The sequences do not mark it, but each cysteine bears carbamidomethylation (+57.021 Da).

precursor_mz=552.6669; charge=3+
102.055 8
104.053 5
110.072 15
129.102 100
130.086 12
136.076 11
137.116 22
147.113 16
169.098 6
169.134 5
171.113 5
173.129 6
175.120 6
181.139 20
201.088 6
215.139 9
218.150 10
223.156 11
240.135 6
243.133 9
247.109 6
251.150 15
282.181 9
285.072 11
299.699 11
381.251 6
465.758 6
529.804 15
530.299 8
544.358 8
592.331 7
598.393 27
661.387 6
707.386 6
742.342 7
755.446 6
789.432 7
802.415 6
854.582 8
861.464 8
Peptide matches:
#1 [-17.0265]-QYAEKKAKKPALVAK | good, 90%
PTMs: cyclisation to pyroglutamate on the N-terminus; Chemical formula: C77H130N20O20; Theoretical neutral mass: 1654.9770 Da; Share of listed intensity explained: 56%; Cleavages seen: 5 of 14; Protein: Elongation factor 1-delta (EEF1D, P29692); Location: 181-195; Protein's organism: Homo sapiens; Residues whose order the peaks leave open: Q1-A7, P10-V13
Explained peaks: 102.06: E immonium, 129.10: y1-H2O, 130.09: y1-NH3, 136.08: Y immonium, 147.11: y1, 218.15: y2, 247.11: a2, 282.18: PAL internal, 299.70: y6++, 381.25: PALV internal, 465.76: b8++, 529.80: b9++, 598.39: y6, 661.39: b12-H2O++, 755.45: b14++, 802.42: b7, 854.58: y8

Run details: Sample origin: Homo sapiens. The proteins had been digested by trypsin. Fragmentation by HCD.